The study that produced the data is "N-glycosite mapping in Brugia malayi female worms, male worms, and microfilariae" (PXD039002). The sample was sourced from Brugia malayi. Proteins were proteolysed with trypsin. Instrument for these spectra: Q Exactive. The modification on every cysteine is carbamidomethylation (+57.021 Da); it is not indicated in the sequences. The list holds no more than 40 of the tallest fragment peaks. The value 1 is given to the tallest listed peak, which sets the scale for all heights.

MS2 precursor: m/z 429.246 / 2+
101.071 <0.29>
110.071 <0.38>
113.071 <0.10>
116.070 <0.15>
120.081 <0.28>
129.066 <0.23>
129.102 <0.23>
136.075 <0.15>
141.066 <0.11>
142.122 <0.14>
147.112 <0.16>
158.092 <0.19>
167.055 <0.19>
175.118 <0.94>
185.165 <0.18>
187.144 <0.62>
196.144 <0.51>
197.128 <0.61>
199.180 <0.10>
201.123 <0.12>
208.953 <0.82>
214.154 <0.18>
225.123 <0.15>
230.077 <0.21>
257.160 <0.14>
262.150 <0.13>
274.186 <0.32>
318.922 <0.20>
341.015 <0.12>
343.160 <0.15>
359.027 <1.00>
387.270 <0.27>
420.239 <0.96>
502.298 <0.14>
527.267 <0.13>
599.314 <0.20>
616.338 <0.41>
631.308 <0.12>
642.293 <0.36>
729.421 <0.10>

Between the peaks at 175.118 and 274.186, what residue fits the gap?
Between the peaks lies a gap of 99.068, matching valine (V), for which the residue mass is 99.068.

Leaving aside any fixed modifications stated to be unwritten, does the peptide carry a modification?
No, none to report.

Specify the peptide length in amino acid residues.
7 amino acid residues.

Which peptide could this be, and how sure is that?
QLNDLVR, 99%

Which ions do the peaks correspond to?
| m/z | ion |
|---|---|
| 420.239 | parent-H2O++ |
| 175.118 | y1 |
| 616.338 | y5 |
| 274.186 | y2 |
| 101.071 | a1 |
| 387.270 | y3 |
| 599.314 | y5-NH3 |
| 158.092 | y1-NH3 |
| 214.154 | a2 |
| 225.123 | b2-NH3 |
| 343.160 | LND internal |
| 257.160 | y2-NH3 |
| 502.298 | y4 |
| 729.421 | y6 |